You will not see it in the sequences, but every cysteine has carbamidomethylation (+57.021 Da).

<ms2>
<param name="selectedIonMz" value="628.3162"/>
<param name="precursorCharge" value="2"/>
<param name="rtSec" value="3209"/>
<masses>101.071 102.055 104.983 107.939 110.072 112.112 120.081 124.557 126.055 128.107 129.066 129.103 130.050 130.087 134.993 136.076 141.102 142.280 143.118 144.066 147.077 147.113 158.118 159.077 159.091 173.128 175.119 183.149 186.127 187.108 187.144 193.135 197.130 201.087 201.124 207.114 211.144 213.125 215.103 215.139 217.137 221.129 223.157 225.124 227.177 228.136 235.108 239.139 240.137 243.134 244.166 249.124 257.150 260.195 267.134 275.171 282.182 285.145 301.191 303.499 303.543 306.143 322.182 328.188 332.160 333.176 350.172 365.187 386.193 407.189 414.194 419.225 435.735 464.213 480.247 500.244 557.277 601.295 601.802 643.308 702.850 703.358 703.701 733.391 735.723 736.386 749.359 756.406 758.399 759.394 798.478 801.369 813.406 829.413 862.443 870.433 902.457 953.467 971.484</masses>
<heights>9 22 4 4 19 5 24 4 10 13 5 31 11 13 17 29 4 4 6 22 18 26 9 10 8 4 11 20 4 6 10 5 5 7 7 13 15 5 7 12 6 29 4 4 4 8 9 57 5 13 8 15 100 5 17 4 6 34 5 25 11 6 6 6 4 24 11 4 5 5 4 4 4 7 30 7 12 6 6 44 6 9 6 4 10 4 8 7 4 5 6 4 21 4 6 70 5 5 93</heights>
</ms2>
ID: (+42.01)-ELTGGIYFGEK (75%)
Annotated peaks: 102.055: imm. E; 120.081: imm. F; 129.103: y1-H2O; 130.087: y1-NH3; 136.076: imm. Y; 144.066: a1; 147.113: y1; 159.077: int TG; 187.144: int LT-CO; 197.130: int LT-H2O; 215.139: int LT; 228.136: int GGI; 257.150: a2; 267.134: b2-H2O; 285.145: b2; 333.176: y3; 386.193: b3; 480.247: y4; 643.308: y5; 813.406: y7; 870.433: y8; 953.467: y9-H2O; 971.484: y9

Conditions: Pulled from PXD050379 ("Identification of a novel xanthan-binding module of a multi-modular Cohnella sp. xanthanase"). Taxonomy: Cohnella sp. A xanthan-degrading Cohnella sp. isolate from spoiled food thickener was grown on LB, glucose mineral medium or xanthan mineral medium. Culture supernatant secretomes (three biological replicates per medium) were compared by label-free proteomics to find xanthan-induced enzymes, leading to the xanthanase CspXan9 and its novel CBM66 xanthan-binding module. Recorded for this sample: strain: 56 VKM B-36720; genome: JAZDQE000000000; material: culture supernatant (secretome); extract: in-gel tryptic digest. The digest was prepared with trypsin. Setup: Q Exactive HF, HCD.